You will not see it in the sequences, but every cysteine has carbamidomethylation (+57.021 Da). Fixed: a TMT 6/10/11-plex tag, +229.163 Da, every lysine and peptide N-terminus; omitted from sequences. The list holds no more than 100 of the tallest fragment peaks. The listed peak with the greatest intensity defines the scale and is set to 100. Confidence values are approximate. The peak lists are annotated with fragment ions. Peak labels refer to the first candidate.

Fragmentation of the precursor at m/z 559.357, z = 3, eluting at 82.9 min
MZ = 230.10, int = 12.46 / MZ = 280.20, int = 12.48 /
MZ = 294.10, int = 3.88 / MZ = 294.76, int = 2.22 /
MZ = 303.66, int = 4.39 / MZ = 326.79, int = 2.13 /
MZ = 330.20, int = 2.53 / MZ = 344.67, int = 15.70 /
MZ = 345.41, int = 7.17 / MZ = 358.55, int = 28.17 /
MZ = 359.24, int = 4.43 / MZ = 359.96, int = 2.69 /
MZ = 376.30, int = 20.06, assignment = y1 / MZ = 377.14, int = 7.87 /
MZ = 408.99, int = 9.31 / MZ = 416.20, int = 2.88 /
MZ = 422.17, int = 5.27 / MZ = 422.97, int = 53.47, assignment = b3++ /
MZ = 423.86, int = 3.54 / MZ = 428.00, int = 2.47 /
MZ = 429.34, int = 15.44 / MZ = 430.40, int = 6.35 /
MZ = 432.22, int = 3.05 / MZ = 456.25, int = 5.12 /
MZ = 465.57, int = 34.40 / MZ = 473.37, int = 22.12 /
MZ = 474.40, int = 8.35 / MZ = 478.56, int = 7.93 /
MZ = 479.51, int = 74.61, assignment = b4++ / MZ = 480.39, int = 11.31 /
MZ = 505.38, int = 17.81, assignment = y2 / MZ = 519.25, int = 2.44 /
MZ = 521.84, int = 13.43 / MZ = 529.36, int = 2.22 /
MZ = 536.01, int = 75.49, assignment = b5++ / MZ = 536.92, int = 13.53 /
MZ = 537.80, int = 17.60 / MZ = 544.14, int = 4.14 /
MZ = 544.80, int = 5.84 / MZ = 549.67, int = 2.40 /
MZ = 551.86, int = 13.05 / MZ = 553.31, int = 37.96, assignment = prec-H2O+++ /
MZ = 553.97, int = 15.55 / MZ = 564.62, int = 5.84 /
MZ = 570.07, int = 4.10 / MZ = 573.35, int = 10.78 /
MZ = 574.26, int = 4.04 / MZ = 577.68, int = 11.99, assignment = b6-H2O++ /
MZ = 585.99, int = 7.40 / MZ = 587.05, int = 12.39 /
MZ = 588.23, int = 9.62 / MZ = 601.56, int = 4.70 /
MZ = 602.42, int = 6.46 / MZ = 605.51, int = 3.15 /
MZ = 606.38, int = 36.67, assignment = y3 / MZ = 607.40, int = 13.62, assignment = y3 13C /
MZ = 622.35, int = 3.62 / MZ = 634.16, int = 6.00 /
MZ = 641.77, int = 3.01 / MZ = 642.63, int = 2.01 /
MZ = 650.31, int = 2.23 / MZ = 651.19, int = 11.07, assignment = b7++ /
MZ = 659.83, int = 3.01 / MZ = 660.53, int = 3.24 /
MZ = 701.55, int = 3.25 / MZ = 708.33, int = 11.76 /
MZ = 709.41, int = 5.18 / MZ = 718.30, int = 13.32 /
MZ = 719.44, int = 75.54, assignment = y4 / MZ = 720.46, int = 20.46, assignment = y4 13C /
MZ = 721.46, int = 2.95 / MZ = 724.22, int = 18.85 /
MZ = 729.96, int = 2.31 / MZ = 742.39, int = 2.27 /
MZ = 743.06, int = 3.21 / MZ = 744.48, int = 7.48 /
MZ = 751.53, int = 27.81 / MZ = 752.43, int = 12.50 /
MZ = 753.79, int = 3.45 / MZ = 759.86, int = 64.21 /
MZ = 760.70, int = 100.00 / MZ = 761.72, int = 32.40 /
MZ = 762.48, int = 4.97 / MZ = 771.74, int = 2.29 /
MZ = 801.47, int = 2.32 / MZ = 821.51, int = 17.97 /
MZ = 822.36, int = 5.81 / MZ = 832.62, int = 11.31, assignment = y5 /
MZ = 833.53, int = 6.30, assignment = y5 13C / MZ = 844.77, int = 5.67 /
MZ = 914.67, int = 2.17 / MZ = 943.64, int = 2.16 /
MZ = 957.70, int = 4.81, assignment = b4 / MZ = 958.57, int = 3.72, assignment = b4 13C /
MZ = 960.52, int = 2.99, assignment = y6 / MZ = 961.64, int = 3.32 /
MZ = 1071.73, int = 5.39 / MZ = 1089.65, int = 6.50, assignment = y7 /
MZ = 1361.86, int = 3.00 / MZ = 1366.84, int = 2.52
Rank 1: KEQILTEK (firm)
PTMs: only the fixed ones
Formula: C67[13C]12H137N14[15N]3O21
Monoisotopic mass: 1675.0489 Da
Matched intensity: 38%
Cleavages seen: 7 of 7
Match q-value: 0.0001
Protein's organism: Homo sapiens
Precursor neutral mass: 1675.049 Da
Order not shown by the fragments: none

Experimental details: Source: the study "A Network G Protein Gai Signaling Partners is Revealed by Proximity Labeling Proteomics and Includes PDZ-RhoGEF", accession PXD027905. The sample derives from Homo sapiens. Enzyme used for proteolysis: trypsin. Recorded with CID fragmentation (instrument: Orbitrap Fusion). MS2 resolution: low (0.5 m/z tolerance).